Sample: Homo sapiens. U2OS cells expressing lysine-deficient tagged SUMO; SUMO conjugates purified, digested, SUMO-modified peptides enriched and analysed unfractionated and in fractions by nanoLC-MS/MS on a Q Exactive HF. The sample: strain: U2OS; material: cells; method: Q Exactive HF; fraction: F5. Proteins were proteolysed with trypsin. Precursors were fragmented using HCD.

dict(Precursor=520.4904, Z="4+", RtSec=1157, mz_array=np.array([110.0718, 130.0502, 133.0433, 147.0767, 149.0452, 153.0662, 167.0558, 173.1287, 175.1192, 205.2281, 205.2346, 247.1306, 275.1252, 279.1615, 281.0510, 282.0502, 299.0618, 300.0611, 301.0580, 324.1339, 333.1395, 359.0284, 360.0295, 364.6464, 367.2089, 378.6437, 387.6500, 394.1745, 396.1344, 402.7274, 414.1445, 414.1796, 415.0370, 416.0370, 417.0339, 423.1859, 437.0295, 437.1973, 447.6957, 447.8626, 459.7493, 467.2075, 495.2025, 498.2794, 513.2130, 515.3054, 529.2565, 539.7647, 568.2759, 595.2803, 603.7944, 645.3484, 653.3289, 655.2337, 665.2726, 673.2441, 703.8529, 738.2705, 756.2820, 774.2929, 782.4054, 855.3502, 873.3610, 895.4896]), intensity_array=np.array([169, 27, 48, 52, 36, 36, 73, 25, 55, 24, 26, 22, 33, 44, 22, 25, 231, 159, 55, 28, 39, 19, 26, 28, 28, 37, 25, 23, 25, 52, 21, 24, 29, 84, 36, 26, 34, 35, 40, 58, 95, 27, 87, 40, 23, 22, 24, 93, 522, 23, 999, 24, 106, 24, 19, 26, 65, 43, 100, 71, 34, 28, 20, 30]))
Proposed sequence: EM[Oxidation]HVC[Carbamidomethyl]TVAGC[Carbamidomethyl]NAAFPSRR, probability 0.99
Mods: oxidation on M2, carbamidomethylation on C5 and carbamidomethylation on C10 | Calculated monoisotopic mass: 2077.9244 Da | Precursor error: +3.9 ppm | Matched intensity: 64% | Backbone bonds with an ion: 12 of 17 | Protein match: Zinc finger protein basonuclin-2 (BNC2, Q6ZN30) | Protein's organism: Homo sapiens | Measured neutral mass: 2077.932 Da | Order taken from the database: E1-H3, A13-F14, P15-R17
Peaks accounted for: y1 = 175.1192 | y4 = 515.3054 | y6^2 = 367.2089 | y7^2 = 402.7274 | y8^2 = 459.7493 | y9^2 = 539.7647 | y10^2 = 568.2759 | y11^2 = 603.7944 | y12^2 = 653.3289 | y13^2 = 703.8529 | b3 = 414.1445 | b4 = 513.2130 | b5 = 673.2441 | b6 = 774.2929 | b6^2 = 387.6500 | b7 = 873.3610 | y4-NH3 = 498.2794 | y5-NH3 = 645.3484 | y11-NH3^2 = 595.2803 | b3-H2O = 396.1344 | b4-H2O = 495.2025 | b5-H2O = 655.2337 | b6-H2O = 756.2820 | b6-H2O^2 = 378.6437 | b7-H2O = 855.3502 | immonium H = 110.0718 | immonium C(cam) = 133.0433